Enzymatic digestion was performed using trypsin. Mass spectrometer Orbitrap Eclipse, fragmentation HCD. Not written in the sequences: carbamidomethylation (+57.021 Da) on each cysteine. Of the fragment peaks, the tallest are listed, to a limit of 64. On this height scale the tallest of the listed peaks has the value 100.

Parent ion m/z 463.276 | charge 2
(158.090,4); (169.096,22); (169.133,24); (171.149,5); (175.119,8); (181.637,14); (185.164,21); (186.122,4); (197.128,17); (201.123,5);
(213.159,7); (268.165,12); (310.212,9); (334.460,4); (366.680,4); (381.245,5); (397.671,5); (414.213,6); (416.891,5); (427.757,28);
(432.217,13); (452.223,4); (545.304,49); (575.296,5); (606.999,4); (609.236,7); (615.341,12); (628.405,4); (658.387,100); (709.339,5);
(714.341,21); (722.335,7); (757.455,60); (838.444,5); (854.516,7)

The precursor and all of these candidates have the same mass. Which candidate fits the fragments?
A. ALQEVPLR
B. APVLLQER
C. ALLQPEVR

B (APVLLQER). How many b and y ions does each candidate match? 3 for A, 10 for B and 3 for C.

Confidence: high, 99%
Fragment matches: 158.090 y1-NH3; 169.096 b2; 169.133 PV-CO internal; 175.119 y1; 185.164 VL-CO internal; 197.128 PV internal; 213.159 VL internal; 268.165 b3; 310.212 PVL internal; 381.245 b4; 414.213 y3-H2O; 427.757 y7^2; 432.217 y3; 545.304 y4; 658.387 y5; 757.455 y6; 854.516 y7